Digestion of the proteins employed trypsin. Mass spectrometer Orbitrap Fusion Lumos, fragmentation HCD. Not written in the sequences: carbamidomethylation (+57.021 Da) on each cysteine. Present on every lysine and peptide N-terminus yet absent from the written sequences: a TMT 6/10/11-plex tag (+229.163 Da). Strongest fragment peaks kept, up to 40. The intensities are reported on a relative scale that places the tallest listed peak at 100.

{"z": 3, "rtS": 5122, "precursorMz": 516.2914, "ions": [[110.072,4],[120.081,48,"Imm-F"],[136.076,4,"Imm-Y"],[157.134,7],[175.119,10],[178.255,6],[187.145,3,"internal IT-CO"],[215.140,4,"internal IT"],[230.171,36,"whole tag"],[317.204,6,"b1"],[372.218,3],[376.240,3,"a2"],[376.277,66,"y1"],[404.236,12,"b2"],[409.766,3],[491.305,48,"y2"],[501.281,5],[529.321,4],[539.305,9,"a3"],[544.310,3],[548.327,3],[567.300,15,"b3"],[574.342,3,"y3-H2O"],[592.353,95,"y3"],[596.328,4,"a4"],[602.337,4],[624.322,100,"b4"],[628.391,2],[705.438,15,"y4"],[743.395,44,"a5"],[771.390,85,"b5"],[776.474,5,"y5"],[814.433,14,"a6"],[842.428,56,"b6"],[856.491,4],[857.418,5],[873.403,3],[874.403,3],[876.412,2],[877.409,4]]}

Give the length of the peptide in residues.
A total of 10 residues.

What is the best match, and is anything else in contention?
SSYGFAITDK - 99%

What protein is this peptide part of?
2-hydroxyglutaryl-CoA dehydratase D-component (Dhaf_3912, B8FSD9), residues 82 to 91.

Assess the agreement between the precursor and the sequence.
The error is +5.1 ppm, given a calculated m/z of 516.2888.

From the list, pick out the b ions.
b1, b2, b3, b4, b5 and b6.